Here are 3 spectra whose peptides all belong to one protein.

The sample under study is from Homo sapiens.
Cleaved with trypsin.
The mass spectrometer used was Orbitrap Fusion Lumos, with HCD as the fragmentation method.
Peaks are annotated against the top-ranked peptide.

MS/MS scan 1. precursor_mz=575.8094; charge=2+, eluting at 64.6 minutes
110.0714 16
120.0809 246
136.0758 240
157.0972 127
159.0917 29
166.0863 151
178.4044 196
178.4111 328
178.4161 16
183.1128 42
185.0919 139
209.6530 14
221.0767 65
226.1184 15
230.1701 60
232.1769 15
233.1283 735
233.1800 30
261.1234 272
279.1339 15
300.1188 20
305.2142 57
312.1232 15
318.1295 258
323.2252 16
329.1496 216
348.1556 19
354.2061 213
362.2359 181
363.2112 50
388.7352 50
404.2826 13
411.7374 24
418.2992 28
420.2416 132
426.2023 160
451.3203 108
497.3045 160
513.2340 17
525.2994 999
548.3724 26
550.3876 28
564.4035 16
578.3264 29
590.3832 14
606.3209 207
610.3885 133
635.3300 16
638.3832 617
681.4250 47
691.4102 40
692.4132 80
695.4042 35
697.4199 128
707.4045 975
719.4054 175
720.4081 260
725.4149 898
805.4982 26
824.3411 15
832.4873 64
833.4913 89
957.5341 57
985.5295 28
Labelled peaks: b2 (525.2994); b4-H2O (707.4045); b4 (725.4149); int. PY-CO (233.1283); b3 (638.3832); int. PY (261.1234); imm. F (120.0809); imm. Y (136.0758); y2 (329.1496); b1 (362.2359); a2 (497.3045); y3 (426.2023); y1 (166.0863); int. SP (185.0919); a3 (610.3885); a4 (697.4199); int. SP-CO (157.0972); whole tag (305.2142); a6 (957.5341); b6 (985.5295); int. SPY (348.1556); y4 (513.2340)
What it could be: {"(tmtpro)-GYISPYF": "99%"}

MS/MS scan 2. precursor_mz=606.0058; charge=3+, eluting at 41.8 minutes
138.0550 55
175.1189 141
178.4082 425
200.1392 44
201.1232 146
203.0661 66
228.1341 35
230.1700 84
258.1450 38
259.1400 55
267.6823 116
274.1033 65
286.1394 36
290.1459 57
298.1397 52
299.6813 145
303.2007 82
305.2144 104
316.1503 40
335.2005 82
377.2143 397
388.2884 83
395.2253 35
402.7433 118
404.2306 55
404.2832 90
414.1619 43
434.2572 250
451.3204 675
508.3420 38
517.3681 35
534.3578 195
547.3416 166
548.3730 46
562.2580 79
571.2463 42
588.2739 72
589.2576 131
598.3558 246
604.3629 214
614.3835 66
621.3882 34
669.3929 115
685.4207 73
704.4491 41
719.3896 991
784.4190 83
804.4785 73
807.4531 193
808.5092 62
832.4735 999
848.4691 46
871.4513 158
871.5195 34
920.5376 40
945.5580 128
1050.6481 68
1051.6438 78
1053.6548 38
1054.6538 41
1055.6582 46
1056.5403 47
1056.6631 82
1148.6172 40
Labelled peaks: b5 (832.4735); b4 (719.3896); y1 (451.3204); b1 (434.2572); y2 (598.3558); b3 (604.3629); y2-CH4SO (534.3578); y5-CH4SO (807.4531); b2 (547.3416); y5 (871.4513); int. IS (201.1232); y2++ (299.6813); b6 (945.5580); y2-CH4SO++ (267.6823); y3 (669.3929); whole tag (305.2144); y4 (784.4190); y3-CH4SO++ (303.2007); y3++ (335.2005); a5 (804.4785); int. SD (203.0661); int. SDA (274.1033); int. ISD-H2O (298.1397); y6-CH4SO (920.5376); int. ISD (316.1503); int. IGN(deam) (286.1394)
What it could be: {"(tmtpro)-EIGN(deam)IISDAM(ox)K(tmtpro)": "99%"}

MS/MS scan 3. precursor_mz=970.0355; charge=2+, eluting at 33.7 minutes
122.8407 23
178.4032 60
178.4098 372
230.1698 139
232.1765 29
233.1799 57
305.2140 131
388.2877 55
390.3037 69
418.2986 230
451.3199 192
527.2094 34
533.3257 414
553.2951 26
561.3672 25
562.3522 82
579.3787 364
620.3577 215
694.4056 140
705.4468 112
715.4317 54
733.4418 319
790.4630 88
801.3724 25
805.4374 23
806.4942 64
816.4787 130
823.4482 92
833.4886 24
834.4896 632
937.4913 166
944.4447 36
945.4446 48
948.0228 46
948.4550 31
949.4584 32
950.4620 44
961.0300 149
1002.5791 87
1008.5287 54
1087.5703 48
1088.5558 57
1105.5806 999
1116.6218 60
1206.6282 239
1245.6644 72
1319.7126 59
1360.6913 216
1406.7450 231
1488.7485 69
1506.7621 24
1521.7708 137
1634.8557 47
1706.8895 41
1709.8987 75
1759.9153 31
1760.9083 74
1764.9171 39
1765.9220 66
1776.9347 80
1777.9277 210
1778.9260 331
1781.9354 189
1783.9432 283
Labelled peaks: y7 (1105.5806); b5 (834.4896); b2 (533.3257); y2 (579.3787); b4 (733.4418); y8 (1206.6282); y10 (1406.7450); b1 (418.2986); b10 (1360.6913); b3 (620.3577); y1 (451.3199); y5 (937.4913); precursor-H2O++ (961.0300); y3 (694.4056); y11 (1521.7708); whole tag (305.2140); b5-H2O (816.4787); a4 (705.4468); y4 (823.4482); b7 (1002.5791); y2-NH3 (562.3522); b9 (1245.6644); b11 (1488.7485); a1 (390.3037); a5 (806.4942); b8 (1116.6218); y9 (1319.7126); y7-NH3 (1088.5558); y6 (1008.5287); b4-H2O (715.4317); y7-H2O (1087.5703); int. PANED (527.2094); y7++ (553.2951); y2-H2O (561.3672); y4-H2O (805.4374)
What it could be: {"(tmtpro)-LDSLTPANEDQK(tmtpro)": "99%"}

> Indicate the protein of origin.
60 kDa heat shock protein, mitochondrial (HSPD1, P10809).

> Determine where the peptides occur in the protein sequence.
EIGNIISDAMK (181-191), GYISPYF (222-228), LDSLTPANEDQK (451-462).

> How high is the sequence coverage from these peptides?
Out of 573 residues, 30; that is 5%.